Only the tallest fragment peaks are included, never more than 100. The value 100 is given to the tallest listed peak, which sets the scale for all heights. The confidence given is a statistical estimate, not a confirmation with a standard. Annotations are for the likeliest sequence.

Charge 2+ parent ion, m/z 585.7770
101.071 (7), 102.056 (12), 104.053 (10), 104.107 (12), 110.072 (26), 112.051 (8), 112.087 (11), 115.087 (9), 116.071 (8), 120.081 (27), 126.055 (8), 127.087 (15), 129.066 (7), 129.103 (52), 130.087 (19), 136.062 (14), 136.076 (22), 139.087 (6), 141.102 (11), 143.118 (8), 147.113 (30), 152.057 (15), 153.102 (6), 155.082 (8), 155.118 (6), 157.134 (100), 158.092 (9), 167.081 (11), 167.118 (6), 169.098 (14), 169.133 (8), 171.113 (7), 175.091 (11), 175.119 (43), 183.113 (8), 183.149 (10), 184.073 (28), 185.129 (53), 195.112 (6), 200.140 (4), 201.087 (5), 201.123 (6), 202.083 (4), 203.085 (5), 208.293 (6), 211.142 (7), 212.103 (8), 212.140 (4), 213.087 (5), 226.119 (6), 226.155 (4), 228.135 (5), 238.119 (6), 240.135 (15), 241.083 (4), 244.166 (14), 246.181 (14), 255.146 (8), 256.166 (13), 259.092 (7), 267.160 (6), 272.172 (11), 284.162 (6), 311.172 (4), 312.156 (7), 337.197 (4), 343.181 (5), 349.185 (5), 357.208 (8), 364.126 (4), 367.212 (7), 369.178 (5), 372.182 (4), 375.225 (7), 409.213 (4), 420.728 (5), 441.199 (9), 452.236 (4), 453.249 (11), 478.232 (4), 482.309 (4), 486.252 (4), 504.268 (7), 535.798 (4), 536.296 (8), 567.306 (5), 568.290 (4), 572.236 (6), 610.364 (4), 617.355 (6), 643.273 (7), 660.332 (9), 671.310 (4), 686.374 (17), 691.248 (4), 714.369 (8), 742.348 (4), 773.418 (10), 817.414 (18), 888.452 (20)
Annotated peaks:
102.056,Imm-E
104.053,Imm-M
129.103,y1-H2O
130.087,y1-NH3
147.113,y1
157.134,a2
167.118,b2-H2O
185.129,b2
246.181,y2
256.166,b3
375.225,y3
409.213,y7-H3PO4(2+)
486.252,y4-H2O
504.268,y4
617.355,y5
686.374,y6-H3PO4
817.414,y7-H3PO4
888.452,y8-H3PO4
Best candidate: ALAMS(ph)LEEVK - very strong, 99%
Monoisotopic mass: 1169.5403 Da
Precursor error: -0.8 ppm
Intensity explained: 36%
Backbone bonds with an ion: 7 of 9
Protein: Vacuolar protein sorting-associated protein 27 (vps27, Q7RZJ2)
Order not fixed by the main ion series: A1-L2, M4-S5

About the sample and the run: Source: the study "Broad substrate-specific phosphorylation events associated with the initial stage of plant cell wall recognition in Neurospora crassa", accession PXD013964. The sample originates from Neurospora crassa. Sample details: strain: FGSC 2489; genotype: wild type; medium: Vogel's salts, pre-grown on 2% sucrose; treatment: D-galacturonic acid + L-rhamnose; dose: 1 mM each; time: 2 minute; extract: IMAC phosphopeptide enrichment. The digestion used trypsin. Spectrometer: Q Exactive.